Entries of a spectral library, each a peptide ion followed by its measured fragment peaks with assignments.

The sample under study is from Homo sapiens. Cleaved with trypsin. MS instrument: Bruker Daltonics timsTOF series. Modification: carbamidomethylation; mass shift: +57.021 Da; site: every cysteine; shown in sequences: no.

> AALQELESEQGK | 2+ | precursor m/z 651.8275
258.101: 812
287.203: 600
323.133: 591
332.193: 936 (y3)
356.219: 1041
370.209: 671
371.188: 2109 (internal-LQE)
384.223: 2489 (b4)
412.181: 953
428.262: 742
441.192: 1191
442.225: 732 (internal-ALQE)
443.222: 1817 (y4-18)
461.232: 1147 (y4)
462.245: 688
468.243: 803
471.220: 803
474.171: 768
485.270: 1421 (a5)
487.247: 997
495.272: 600
507.716: 759
509.227: 768
512.207: 627
513.266: 1827 (b5)
515.240: 4104 (y9-18^2)
524.240: 900
524.750: 1279
548.260: 2357 (y5)
572.278: 1068 (y10-17^2)
572.774: 1191
580.790: 2347 (y10^2)
598.345: 1183
600.318: 962
615.769: 732
619.236: 732
626.346: 732 (b6)
630.751: 627
633.792: 742
642.358: 1254
642.817: 1562 (prec-18^2)
643.311: 1774 (prec-17^2)
643.341: 671
659.295: 971 (y6-18)
660.281: 768 (y6-17)
677.306: 9999 (y6)
678.321: 1254
679.309: 732
689.409: 724
726.265: 609
756.358: 742
758.384: 1023
774.361: 909
790.389: 9594 (y7)
805.446: 882
842.392: 777
847.389: 644
908.359: 768
919.433: 7900 (y8)
926.460: 715
1030.475: 3125
1031.462: 1333
1047.496: 2683 (y9)
1069.510: 918
Match confidence: very high